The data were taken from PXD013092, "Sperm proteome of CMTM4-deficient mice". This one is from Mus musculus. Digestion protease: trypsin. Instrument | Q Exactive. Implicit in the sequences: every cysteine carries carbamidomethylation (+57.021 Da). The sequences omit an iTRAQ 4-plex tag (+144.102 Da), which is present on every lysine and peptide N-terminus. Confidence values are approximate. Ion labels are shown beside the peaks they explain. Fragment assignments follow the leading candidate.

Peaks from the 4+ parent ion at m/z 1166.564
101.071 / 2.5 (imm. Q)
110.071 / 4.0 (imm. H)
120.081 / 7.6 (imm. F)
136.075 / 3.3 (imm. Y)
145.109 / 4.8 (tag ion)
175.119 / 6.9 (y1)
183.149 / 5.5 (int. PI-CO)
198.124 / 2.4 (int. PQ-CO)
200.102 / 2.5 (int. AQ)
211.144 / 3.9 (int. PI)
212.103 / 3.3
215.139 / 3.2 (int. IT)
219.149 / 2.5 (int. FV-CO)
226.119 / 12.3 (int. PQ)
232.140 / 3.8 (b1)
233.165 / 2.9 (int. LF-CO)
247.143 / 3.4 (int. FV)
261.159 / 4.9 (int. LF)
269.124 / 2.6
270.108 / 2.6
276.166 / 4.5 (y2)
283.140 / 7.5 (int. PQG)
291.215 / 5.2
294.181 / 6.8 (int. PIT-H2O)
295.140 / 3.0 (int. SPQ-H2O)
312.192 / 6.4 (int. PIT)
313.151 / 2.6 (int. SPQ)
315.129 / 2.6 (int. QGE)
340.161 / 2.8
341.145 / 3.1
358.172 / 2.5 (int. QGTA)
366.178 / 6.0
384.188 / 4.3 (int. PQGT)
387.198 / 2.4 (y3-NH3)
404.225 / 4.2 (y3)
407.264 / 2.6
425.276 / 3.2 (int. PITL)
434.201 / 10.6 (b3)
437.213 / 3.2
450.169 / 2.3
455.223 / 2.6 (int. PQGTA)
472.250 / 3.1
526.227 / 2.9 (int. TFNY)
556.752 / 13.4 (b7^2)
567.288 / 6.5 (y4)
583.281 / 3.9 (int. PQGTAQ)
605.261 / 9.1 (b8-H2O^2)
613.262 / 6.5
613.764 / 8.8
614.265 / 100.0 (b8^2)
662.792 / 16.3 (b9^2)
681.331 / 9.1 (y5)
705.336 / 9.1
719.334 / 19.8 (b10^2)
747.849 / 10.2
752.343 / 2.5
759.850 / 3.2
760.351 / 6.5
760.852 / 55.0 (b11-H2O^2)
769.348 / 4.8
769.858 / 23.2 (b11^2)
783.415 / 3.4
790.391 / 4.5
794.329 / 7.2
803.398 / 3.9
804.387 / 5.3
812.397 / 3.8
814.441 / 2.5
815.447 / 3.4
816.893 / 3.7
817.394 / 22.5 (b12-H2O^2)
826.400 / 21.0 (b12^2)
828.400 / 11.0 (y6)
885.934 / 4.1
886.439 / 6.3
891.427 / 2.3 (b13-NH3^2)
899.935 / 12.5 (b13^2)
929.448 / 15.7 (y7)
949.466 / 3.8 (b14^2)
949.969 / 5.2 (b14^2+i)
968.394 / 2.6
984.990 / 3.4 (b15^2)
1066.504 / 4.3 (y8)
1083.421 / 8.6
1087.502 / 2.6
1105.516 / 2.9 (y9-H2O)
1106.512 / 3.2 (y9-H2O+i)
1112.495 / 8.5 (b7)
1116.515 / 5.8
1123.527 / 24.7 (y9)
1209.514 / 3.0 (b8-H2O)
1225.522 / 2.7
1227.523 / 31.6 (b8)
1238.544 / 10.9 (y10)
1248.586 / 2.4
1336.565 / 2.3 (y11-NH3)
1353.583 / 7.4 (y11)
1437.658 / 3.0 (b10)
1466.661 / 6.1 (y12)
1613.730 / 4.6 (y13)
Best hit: SSDCMKDDPITLFVALSPQGTAQGELFLDDGHTFNYQTR (0.99)
Modifications: only the fixed ones
Formula: C198[13C]6H312N52[15N]2O67S2
Monoisotopic mass: 4662.2250 Da
Matched intensity: 79%
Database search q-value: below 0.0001
Neutral mass: 4662.227 Da
Order taken from the database: S2-D3, C4-D7, L16-L26